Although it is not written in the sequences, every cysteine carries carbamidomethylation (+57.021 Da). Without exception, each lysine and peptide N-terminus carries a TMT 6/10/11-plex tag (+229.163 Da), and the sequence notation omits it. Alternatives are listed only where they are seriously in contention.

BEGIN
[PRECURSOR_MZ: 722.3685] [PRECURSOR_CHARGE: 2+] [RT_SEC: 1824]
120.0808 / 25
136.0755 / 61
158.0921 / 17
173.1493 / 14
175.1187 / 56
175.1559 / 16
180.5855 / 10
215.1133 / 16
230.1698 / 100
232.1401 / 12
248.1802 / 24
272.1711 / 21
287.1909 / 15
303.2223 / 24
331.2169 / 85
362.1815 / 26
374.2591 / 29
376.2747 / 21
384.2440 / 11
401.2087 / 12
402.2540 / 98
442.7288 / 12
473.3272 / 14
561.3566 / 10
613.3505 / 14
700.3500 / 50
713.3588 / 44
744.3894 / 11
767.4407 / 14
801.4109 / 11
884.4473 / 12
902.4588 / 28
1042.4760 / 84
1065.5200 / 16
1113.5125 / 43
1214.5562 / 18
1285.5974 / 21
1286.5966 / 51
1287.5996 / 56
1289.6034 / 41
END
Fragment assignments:
175.1187  y1
232.1401  y2
1042.4760  y9
1113.5125  y10
331.2169  b1
402.2540  b2
613.3505  b4
744.3894  b5
801.4109  b6
902.4588  b7
1065.5200  b8
158.0921  y1-NH3
215.1133  y2-NH3
362.1815  y3-NH3
384.2440  b2-H2O
884.4473  b7-H2O
303.2223  a1
374.2591  a2
713.3588  parent-H2O++
120.0808  imm F
136.0755  imm Y
230.1698  whole tag
Top hit: TAPNMGTYFGR - confident, 99%
Error: +3.1 ppm
Cleavages seen: 9 of 10
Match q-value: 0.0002
Precursor neutral mass: 1442.722 Da
Order not shown by the fragments: P3-N4

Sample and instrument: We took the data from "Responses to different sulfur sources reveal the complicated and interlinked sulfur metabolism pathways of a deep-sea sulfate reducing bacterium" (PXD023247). The material is from Oceanidesulfovibrio marinus. Sample conditions: run type: fraction series; strain: CS1; material: cells. Peptides were produced with trypsin as the protease. Instrument = Q Exactive Plus; fragmentation = HCD.